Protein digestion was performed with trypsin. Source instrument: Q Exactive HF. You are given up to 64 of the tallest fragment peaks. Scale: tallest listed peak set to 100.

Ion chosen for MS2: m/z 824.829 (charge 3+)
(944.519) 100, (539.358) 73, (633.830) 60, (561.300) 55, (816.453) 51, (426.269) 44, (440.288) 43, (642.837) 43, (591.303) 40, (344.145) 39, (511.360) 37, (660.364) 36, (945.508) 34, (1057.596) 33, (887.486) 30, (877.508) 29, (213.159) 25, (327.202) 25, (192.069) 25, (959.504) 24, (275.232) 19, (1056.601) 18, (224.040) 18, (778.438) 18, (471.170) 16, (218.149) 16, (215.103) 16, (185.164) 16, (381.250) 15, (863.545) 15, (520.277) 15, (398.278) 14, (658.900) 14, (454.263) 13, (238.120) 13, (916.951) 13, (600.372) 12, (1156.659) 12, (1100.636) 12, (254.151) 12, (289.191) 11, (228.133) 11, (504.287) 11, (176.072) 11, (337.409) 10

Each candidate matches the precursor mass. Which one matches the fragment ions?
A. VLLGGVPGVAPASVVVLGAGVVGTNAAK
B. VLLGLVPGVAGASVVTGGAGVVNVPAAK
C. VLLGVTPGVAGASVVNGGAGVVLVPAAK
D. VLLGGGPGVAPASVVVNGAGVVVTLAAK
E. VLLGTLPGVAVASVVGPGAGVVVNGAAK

The answer is A.

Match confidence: 0.99
Peak annotations: y11 = 944.519 | b6 = 539.358 | y6 = 561.300 | y9 = 816.453 | b5 = 440.288 | a6 = 511.360 | y7 = 660.364 | y12 = 1057.596 | y10 = 887.486 | b2 = 213.159 | internal LGGV = 327.202 | y2 = 218.149 | a2 = 185.164 | b10 = 863.545 | internal PASVV = 454.263 | y13 = 1156.659 | b13-H2O = 1100.636 | internal GVP = 254.151 | y3 = 289.191 | internal LGG = 228.133 | y5 = 504.287